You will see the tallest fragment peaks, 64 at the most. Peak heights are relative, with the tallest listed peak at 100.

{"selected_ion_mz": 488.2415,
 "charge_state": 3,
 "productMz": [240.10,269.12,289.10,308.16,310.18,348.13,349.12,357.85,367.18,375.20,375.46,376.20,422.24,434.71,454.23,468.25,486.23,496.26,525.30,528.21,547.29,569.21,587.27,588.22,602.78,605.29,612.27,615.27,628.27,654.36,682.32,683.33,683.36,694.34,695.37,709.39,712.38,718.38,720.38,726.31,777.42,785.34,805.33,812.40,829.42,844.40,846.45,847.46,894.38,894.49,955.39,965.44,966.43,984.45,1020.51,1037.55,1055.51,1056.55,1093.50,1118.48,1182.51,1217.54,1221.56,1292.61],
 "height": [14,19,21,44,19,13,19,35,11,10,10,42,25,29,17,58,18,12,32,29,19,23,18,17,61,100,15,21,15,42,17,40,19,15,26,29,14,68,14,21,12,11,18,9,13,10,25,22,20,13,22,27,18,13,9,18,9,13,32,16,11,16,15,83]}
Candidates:
1. VAAQC[Carbamidomethyl]SHAAVSAYK 0.99
Chemical formula: C62H99N19O20S | Calculated monoisotopic mass: 1461.7034 Da | Cleavages seen: 8 of 13 | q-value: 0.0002 | Protein: Peptidyl-tRNA hydrolase 2, mitochondrial (PTRH2, Q9Y3E5) | Protein positions: 82-95 | Protein's organism: Homo sapiens | Observed mass: 1461.703 Da
Peak labels:
y2	310.18
y4	468.25
y7	709.39
y8	846.45
y10	1093.50
y11	1221.56
y12	1292.61
y13++	682.32
y8-NH3	829.42
y11-NH3++	602.78

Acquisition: The specimen is from Homo sapiens. Digestion was done with trypsin. Instrument | timsTOF Pro. Peaks come from MaxQuant's processed lists, in which most multiply charged fragments are given as 1+.